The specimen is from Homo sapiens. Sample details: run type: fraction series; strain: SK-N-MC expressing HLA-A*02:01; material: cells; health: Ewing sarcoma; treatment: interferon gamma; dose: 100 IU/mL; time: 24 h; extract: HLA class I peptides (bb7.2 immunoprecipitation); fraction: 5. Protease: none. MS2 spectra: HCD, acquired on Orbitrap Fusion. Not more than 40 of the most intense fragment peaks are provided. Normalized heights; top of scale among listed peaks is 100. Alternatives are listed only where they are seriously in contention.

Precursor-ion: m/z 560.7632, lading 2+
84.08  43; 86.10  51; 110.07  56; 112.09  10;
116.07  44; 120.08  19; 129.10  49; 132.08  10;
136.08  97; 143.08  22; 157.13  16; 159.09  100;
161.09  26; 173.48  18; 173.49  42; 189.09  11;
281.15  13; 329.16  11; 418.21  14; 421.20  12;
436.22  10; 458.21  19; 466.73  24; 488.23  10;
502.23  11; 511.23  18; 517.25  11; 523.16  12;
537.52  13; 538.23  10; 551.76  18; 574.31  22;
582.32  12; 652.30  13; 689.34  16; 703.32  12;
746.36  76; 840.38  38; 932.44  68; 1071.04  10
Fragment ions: 110.07 imm H | 112.09 imm R-NH3 | 136.08 imm Y | 159.09 imm W | 161.09 a2 | 189.09 b2 | 281.15 y2 | 329.16 internal-GDR | 418.21 y3 | 458.21 y7-NH3++ | 466.73 y7++ | 502.23 b8++ | 517.25 y8++ | 551.76 prec-H2O++ | 574.31 y4 | 689.34 y5 | 703.32 b6 | 746.36 y6 | 840.38 b7 | 932.44 y7
Peptide matches:
#1 STWGDRHYV, 0.99
Modified residues: none
Share of listed intensity explained: 60%
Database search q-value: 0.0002
From protein: Katanin-interacting protein (KATNIP, O60303)
Observed mass: 1119.512 Da